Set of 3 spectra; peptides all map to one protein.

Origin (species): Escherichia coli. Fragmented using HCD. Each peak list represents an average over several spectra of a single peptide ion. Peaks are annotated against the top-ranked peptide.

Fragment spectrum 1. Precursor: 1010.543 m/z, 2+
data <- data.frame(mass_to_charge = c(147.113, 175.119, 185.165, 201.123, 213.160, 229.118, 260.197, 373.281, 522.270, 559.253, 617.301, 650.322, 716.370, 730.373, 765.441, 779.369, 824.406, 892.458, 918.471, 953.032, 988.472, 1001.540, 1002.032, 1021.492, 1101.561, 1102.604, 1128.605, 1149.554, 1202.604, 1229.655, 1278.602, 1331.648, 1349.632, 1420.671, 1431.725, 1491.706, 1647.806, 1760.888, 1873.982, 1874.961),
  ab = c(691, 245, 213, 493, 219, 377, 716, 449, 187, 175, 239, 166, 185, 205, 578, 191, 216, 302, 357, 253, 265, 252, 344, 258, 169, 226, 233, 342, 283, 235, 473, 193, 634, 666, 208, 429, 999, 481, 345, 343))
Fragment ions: 147.11 is y1 +K; 260.20 is y2 +L; 373.28 is y3 +L; 765.44 is y14²⁺; 953.03 is y17²⁺ +IFD; 229.12 is b2 +DI; 918.47 is b8; 1128.61 is b10 +PI; 1229.66 is b11 +T; 1431.73 is b13 +MA; 716.37 is b13²⁺; 1647.81 is b15 +TD; 824.41 is b15²⁺; 1760.89 is b16 +L; 1873.98 is b17 +L; 201.12 is a2; 1001.54 is prec-H2O²⁺; 1002.03 is prec-NH3²⁺; 1874.96 is b17 M+1
Sequence: DIFDTGIRPITMATDLLK
Match probability: 0.99
Other possibilities: n/a

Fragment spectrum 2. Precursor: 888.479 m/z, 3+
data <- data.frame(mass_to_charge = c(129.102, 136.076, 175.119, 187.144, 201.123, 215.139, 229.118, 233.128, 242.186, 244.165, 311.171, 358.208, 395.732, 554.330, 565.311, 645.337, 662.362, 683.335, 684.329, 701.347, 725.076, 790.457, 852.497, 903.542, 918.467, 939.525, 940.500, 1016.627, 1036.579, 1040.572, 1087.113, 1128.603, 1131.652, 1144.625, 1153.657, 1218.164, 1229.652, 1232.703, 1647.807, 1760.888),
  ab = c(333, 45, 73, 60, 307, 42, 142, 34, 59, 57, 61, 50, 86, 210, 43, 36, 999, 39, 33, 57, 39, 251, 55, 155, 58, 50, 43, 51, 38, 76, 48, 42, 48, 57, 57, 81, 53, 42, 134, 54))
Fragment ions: 175.12 is y1 +R; 565.31 is y5; 662.36 is y6 +P; 790.46 is y7 +K; 395.73 is y7²⁺; 903.54 is y8 +L; 1016.63 is y9 +L; 1131.65 is y10 +D; 1232.70 is y11 +T; 1036.58 is y19²⁺; 1087.11 is y20²⁺ +T; 1144.63 is y21²⁺ +D; 1218.16 is y22²⁺ +F; 229.12 is b2 +DI; 918.47 is b8; 1128.60 is b10 +PI; 1229.65 is b11 +T; 1647.81 is b15; 1760.89 is b16 +L; 645.34 is y6-NH3; 201.12 is a2; 187.14 is int. IT-CO; 215.14 is int. IT; 242.19 is int. LK; 136.08 is imm. Y
Sequence: DIFDTGIRPITMATDLLKPGGYLR
Match probability: 0.99
Other possibilities: n/a

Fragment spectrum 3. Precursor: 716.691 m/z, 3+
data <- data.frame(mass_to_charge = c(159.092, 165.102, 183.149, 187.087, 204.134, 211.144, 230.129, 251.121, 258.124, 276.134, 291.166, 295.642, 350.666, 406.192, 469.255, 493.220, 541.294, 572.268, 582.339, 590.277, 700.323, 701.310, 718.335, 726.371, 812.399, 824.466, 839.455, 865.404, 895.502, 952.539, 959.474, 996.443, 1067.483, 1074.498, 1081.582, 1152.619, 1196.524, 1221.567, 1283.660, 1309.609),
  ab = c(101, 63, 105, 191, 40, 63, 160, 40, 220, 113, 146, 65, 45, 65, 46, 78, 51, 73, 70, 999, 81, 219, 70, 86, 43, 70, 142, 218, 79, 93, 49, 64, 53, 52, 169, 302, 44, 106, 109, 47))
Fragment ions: 204.13 is y2 +GK; 291.17 is y3 +S; 406.19 is y4 +D; 493.22 is y5 +S; 590.28 is y6 +P; 295.64 is y6²⁺; 718.34 is y7 +Q; 865.40 is y8 +F; 996.44 is y9 +M; 1067.48 is y10 +A; 1196.52 is y11 +E; 1309.61 is y12 +L; 258.12 is b2 +AW; 726.37 is b6; 839.46 is b7 +L; 952.54 is b8 +L; 1081.58 is b9 +E; 541.29 is b9²⁺; 1152.62 is b10 +A; 1283.66 is b11 +M; 572.27 is y6-H2O; 700.32 is y7-H2O; 701.31 is y7-NH3; 350.67 is y7-H2O²⁺; 230.13 is a2; 276.13 is int. FQ; 469.26 is int. FALH; 159.09 is imm. W
Sequence: AWFALHLLEAMFQPSDSGK
Match probability: 0.99
Other possibilities: n/a

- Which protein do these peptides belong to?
  Putative oxidoreductase YgfK (ygfK, Q46811).

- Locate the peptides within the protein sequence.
  AWFALHLLEAMFQPSDSGK (125-143), DIFDTGIRPITMATDLLK (374-391), DIFDTGIRPITMATDLLKPGGYLR (374-397).

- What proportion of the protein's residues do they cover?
  43 out of 1032 residues (4%).